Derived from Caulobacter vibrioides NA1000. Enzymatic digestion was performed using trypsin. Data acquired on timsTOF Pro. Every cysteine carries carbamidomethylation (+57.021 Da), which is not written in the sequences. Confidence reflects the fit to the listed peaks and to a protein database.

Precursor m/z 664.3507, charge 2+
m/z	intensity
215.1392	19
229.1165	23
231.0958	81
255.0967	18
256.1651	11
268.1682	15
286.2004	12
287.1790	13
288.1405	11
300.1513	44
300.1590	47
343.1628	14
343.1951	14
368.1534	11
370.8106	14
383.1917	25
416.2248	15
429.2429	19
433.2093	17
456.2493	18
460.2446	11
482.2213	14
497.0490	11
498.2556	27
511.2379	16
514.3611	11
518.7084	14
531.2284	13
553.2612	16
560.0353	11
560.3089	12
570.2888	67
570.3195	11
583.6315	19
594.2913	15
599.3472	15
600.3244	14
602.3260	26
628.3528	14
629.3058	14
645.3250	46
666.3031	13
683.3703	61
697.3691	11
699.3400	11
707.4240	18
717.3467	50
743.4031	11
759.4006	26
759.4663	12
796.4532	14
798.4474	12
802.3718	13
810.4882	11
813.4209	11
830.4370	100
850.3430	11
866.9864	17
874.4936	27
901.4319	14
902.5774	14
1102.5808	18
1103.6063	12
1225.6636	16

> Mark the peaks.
{"y2 +DP": 231.0958, "y5 +PAV": 498.2556, "y6 +F": 645.3250, "b2 +DI": 229.1165, "b3 +A": 300.1590, "b6 +AQA": 570.2888, "b7 +I": 683.3703, "b8 +F": 830.4370, "y4-H2O": 383.1917, "b5-NH3": 482.2213, "b6-NH3": 553.2612, "b8-NH3": 813.4209, "internal-IAA": 256.1651}

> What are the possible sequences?
DIAAQAIFPAVDP [99%]

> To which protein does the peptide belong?
ATP synthase subunit beta (atpD, Q9A2V9), residues 400 to 412.

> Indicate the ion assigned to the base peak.
That peak, m/z 830.4370, is b8: the first 8 residues (DIAAQAIF), charge 1+.